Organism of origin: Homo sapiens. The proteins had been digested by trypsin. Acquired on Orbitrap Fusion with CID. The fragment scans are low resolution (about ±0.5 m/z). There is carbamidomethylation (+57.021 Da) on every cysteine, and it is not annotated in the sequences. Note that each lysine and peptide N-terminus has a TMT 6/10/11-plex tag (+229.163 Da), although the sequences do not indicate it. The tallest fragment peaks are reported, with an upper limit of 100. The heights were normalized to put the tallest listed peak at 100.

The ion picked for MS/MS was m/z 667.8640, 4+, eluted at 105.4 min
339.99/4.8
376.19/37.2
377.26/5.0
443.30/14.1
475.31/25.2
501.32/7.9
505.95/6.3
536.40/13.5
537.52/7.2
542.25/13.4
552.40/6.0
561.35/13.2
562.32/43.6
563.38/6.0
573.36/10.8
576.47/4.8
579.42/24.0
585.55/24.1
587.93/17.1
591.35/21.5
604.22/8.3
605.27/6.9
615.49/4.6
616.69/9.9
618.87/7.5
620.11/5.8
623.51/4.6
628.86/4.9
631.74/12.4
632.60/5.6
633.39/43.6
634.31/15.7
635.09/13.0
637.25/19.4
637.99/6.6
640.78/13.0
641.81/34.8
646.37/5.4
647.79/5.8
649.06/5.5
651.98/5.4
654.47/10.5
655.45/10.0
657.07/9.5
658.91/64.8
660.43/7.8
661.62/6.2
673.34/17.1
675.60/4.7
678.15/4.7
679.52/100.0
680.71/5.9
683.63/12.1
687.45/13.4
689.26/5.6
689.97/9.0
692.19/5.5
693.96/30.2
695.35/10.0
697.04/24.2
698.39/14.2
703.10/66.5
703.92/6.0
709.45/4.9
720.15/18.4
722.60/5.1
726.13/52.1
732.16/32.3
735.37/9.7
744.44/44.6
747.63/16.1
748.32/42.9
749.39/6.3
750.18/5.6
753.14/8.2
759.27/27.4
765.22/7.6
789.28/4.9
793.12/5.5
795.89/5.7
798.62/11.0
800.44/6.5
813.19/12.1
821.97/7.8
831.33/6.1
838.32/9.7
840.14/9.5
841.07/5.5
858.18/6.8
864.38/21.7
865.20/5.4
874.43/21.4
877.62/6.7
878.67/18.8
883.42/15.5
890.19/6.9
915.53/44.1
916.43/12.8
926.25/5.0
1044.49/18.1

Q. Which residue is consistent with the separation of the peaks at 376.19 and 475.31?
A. Gap: 99.12 | Match: valine (V) | Residue mass: 99.07

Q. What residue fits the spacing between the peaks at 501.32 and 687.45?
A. Difference 186.13, in line with tryptophan (W) (residue mass 186.08).

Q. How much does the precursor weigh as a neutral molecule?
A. Using (m/z − 1.00728) × 4, the mass is 2667.427 Da.

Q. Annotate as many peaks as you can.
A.
m/z 376.19: y1
m/z 475.31: y2
m/z 562.32: y3
m/z 633.39: y4
m/z 748.32: y5
m/z 443.30: y6(2+)
m/z 587.93: y9(2+)
m/z 637.25: y10(2+)
m/z 693.96: y11(2+)
m/z 744.44: y12(2+)
m/z 813.19: y13(2+)
m/z 877.62: y14(2+)
m/z 501.32: b3
m/z 687.45: b4
m/z 800.44: b5
m/z 915.53: b6
m/z 1044.49: b7
m/z 591.35: b8(2+)
m/z 641.81: b9(2+)
m/z 698.39: b10(2+)
m/z 798.62: b12(2+)
m/z 679.52: b16(3+)
m/z 703.10: b17(3+)
m/z 732.16: b18(3+)
m/z 883.42: b14-H2O(2+)
m/z 377.26: y1 iso1
m/z 563.38: y3 iso1
m/z 634.31: y4 iso1
m/z 749.39: y5 iso1
m/z 916.43: b6 iso1

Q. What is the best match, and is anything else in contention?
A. SLAWLDEHTLVTTSHDASVK (confidence 0.99)

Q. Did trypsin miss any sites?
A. None.

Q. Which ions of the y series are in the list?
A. y1, y2, y3, y4, y5, y6, y9, y10, y11, y12, y13 and y14.

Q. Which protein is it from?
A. WD repeat-containing protein 1 (WDR1, O75083), residues 581 to 600.